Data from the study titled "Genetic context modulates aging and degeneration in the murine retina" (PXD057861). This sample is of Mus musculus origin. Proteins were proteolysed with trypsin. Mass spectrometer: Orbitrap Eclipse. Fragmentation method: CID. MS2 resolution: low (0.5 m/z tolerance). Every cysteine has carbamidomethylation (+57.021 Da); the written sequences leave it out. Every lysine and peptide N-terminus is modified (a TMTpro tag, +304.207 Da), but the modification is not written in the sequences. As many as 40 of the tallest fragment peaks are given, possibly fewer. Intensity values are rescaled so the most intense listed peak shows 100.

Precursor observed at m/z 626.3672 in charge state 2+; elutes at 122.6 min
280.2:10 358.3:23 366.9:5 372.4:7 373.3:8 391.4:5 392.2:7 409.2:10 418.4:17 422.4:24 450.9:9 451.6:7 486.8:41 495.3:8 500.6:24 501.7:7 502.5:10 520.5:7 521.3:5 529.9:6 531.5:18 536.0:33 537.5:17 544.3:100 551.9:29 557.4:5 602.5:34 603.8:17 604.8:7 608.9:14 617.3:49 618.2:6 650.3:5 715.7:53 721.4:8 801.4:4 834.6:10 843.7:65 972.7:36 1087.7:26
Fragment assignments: 843.7 [b5+] | 715.7 [b4+] | 617.3 [prec-H2O++] | 972.7 [b6+] | 602.5 [b3+] | 531.5 [b2+] | 537.5 [y4+] | 418.4 [b1+] | 409.2 [y3+] | 834.6 [y7+] | 280.2 [y2+] | 721.4 [y6+] | 520.5 [y4-NH3+] | 392.2 [y3-NH3+] | 650.3 [y5+] | 391.4 [y3-H2O+]
Assignment: ILALQENF
Confidence: confident, 99%
Other contenders: n/a
Elemental formula: C52[13C]7H95N11[15N]2O16; Cleavages seen: 6 of 7; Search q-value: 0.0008; Protein match: Secretagogin (Scgn, Q91WD9); Protein positions: 177-184; Taxon: Mus musculus; Neutral mass: 1250.720 Da